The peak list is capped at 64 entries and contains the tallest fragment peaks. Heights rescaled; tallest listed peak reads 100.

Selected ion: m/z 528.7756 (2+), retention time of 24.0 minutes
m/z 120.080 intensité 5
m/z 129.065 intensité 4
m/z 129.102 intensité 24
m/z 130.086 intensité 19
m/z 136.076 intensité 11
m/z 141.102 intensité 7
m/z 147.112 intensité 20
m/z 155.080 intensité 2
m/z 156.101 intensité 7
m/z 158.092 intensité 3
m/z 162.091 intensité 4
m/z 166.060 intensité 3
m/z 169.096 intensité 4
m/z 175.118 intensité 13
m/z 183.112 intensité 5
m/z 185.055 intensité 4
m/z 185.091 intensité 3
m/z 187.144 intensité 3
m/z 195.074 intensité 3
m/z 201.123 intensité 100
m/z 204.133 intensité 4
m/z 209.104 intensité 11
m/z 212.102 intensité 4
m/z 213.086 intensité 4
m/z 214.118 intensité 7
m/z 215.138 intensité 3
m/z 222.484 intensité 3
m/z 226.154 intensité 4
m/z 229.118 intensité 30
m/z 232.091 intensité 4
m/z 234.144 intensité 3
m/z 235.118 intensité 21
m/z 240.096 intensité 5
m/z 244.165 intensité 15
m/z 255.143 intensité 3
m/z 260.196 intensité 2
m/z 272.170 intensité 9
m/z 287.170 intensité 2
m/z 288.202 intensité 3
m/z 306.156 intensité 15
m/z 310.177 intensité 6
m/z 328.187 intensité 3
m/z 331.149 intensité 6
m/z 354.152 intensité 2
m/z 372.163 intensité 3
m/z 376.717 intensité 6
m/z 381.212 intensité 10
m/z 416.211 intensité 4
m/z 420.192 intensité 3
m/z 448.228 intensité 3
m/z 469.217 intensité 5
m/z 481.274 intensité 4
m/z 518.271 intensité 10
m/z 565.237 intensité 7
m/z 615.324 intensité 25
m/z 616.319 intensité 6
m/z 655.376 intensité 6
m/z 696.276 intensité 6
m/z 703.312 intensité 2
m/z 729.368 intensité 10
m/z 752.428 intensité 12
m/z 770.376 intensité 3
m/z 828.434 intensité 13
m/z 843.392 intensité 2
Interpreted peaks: 201.123 -> a2 | 229.118 -> b2 | 615.324 -> y5 | 129.102 -> y1-H2O | 235.118 -> PH internal | 147.112 -> y1 | 130.086 -> y1-NH3 | 306.156 -> PHA internal | 828.434 -> y7 | 136.076 -> immonium Y | 209.104 -> HA internal | 729.368 -> y6 | 518.271 -> y4 | 381.212 -> y3 | 214.118 -> VN internal | 310.177 -> y2 | 469.217 -> PHAY internal | 212.102 -> NP internal | 448.228 -> VNPH internal | 372.163 -> HAY internal | 328.187 -> b3
First choice: DIVNPHAYK
Assignment confidence: confident
Modified residues: none | Molecular formula: C48H73N13O14 | Theoretical neutral mass: 1055.5400 Da | Error: -3.2 ppm | Backbone bonds with an ion: 7 of 8 | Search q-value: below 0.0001 | Protein's organism: Mus musculus | Order not shown by the fragments: D1-I2

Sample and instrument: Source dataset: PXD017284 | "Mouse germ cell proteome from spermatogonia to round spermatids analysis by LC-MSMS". Species sampled: Mus musculus. Sample details: material: male germ cells; fraction: fraction 1. Proteolysis: trypsin. Run on Q Exactive HF, fragmented with HCD.